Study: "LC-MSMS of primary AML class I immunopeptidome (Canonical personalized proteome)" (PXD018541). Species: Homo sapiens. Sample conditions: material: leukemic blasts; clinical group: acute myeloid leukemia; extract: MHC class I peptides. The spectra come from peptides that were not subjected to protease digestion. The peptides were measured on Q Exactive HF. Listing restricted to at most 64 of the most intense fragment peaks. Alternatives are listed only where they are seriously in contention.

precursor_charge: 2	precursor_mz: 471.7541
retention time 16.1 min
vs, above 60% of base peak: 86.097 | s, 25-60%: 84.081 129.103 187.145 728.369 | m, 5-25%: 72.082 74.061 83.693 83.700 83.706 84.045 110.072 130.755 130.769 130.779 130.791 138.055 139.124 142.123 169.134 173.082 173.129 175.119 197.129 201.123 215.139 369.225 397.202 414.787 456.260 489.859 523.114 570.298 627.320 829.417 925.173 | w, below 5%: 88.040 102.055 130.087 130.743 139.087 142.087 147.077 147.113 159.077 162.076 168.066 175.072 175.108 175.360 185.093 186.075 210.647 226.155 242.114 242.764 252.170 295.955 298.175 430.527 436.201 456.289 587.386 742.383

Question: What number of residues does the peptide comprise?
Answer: 9 residues long.

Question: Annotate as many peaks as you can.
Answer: 175.119 y1, 369.225 y3, 456.260 y4, 570.298 y5, 627.320 y6, 728.369 y7, 829.417 y8, 215.139 b2, 197.129 b2-H2O, 298.175 b3-H2O, 187.145 a2, 159.077 internal TG, 185.093 internal SP, 74.061 imm T, 86.097 imm L/I

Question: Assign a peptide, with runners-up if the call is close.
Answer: ITTGNSPPR
Confidence in the match: confident
Competing matches: none

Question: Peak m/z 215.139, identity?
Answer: The ion at m/z 215.139 is b2, corresponding to the first 2 residues (IT), charge 1+.

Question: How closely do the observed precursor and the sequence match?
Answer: A theoretical m/z of 471.7538 puts the error at +0.6 ppm.

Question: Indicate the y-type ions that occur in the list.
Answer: y1, y3, y4, y5, y6, y7 and y8.

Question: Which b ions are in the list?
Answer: b2.